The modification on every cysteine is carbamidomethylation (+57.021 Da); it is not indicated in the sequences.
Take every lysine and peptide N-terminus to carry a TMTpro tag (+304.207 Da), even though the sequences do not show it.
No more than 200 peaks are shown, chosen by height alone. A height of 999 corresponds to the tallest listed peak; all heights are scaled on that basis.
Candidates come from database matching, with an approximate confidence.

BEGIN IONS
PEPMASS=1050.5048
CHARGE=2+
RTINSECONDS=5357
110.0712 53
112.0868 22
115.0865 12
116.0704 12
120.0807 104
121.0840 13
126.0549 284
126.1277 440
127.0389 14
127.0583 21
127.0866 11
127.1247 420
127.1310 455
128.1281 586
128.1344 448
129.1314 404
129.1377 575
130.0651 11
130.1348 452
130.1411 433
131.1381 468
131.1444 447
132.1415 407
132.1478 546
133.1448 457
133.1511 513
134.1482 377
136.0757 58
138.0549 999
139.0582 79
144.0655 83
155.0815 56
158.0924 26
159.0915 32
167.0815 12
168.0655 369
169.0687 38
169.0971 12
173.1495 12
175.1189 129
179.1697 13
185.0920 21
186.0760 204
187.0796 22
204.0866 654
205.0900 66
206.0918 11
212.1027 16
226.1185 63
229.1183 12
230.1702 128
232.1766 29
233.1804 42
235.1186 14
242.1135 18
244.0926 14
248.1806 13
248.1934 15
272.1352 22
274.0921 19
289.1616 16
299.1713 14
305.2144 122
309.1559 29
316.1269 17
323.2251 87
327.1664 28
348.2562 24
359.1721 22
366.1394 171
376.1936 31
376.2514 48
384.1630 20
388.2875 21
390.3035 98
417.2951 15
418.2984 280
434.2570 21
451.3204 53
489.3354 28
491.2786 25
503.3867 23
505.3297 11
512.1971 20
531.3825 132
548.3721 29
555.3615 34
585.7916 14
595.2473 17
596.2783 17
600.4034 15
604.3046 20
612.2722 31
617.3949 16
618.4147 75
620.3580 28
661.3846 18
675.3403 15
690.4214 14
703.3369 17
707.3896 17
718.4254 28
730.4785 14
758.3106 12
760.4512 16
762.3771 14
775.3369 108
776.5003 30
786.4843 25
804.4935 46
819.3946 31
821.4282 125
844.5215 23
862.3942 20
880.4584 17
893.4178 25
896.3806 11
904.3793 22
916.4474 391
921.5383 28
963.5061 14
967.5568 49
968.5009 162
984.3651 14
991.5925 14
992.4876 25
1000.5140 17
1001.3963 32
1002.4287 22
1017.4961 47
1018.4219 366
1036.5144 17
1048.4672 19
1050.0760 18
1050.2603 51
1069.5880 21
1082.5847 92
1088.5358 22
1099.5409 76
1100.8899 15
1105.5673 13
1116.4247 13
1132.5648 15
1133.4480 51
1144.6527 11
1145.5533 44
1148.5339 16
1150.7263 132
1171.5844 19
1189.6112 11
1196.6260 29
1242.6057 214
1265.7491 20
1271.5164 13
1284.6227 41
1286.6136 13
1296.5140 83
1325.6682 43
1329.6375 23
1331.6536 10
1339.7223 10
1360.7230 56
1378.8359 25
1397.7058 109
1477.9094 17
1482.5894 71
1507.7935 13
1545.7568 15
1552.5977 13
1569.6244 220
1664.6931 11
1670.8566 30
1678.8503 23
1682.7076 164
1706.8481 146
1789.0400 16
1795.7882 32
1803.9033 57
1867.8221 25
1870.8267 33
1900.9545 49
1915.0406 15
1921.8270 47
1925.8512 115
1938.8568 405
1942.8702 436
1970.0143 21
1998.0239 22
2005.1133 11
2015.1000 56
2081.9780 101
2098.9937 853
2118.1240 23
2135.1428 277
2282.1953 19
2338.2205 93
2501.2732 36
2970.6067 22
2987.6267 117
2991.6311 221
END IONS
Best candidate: not identified
Observed mass: 2098.995 Da

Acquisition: This sample is of Rattus norvegicus origin. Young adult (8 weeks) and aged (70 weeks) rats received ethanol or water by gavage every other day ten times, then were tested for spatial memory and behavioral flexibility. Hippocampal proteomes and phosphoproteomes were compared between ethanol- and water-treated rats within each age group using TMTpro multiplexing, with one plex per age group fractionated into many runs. Sample details: material: hippocampus; time: young adult (8 weeks old at start); tmt mix: ethanol gavage and water gavage rats; fraction: 8. Proteins were digested with trypsin. What were the spectra measured on? Q Exactive HF.